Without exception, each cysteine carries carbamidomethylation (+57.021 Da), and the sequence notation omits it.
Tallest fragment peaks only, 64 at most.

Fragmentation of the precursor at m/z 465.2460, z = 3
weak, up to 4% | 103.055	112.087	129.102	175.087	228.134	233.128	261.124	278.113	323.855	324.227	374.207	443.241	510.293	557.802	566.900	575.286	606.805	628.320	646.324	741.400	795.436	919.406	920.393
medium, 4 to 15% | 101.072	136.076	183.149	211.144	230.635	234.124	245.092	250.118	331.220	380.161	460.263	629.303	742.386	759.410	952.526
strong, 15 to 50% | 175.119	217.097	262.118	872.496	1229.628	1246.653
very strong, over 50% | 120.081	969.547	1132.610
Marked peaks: 175.119 y1; 331.220 y2; 460.263 y3; 230.635 y3^2; 575.286 y4; 646.324 y5; 759.410 y6; 872.496 y7; 969.547 y8; 323.855 y8^3; 1132.610 y9; 1246.653 y10; 262.118 b2; 443.241 y3-NH3; 628.320 y5-H2O; 629.303 y5-NH3; 741.400 y6-H2O; 742.386 y6-NH3; 952.526 y8-NH3; 557.802 y9-H2O^2; 1229.628 y10-NH3; 245.092 b2-NH3; 234.124 a2; 183.149 int PI-CO; 211.144 int PI; 233.128 int YP-CO; 250.118 int NY-CO; 261.124 int YP; 278.113 int NY; 324.227 int PII; 374.207 int YPI; 510.293 int PIIAD; 112.087 imm. R-NH3; 120.081 imm. F; 136.076 imm. Y
Peptide call: FNYPIIADERR 99%
Mods: none
Chemical formula: C63H96N18O18
Calculated mass: 1392.7150 Da
Explained intensity: 91%
Bond coverage: 10 of 10
Protein match: Thioredoxin domain-containing protein (NEMVEDRAFT_v1g234225, A7RMT9)
Observed mass: 1392.716 Da

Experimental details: organism=Nematostella vectensis. Protease for the digest: trypsin. Instrument of acquisition: Q Exactive. Fragment m/z values are singly charged equivalents where a charge could be assigned, and as recorded otherwise.